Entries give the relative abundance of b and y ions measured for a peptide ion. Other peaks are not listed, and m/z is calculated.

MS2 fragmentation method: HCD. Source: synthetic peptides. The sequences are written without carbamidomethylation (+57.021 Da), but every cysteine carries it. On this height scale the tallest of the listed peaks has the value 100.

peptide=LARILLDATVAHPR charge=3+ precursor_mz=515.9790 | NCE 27
175.119	15	y1
240.638	15	y4++
272.172	23	y2
290.172	15	y5++
340.696	23	y6++
376.214	23	y7++
398.258	15	b7++
409.231	46	y3
433.777	15	b8++
480.268	100	y4
484.300	23	b9++
567.398	15	b5
579.336	46	y5
637.883	8	b12++
680.384	23	y6
795.509	31	b7
866.546	23	b8
967.594	23	b9

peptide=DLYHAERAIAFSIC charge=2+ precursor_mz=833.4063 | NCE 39
179.048	100	y1
229.118	20	b2
292.133	19	y2
379.165	1	y3
443.214	17	b7++
478.733	28	b8++
529.241	11	b4
535.275	14	b9++
570.793	19	b10++
600.278	7	b5
644.328	3	b11++
729.320	3	b6
885.421	7	b7
937.492	4	y8
956.458	9	b8
1066.535	4	y9
1069.542	5	b9
1137.572	14	y10
1140.580	13	b10
1274.631	8	y11
1287.648	3	b11
1374.680	5	b12
1437.694	1	y12

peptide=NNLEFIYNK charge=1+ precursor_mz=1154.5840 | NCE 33
147.113	7	y1
229.093	79	b2
261.156	36	y2
342.177	76	b3
424.219	57	y3
471.220	100	b4
537.303	38	y4
618.288	66	b5
684.372	38	y5
731.372	15	b6
813.414	13	y6
894.436	5	b7
926.498	5	y7
1040.541	4	y8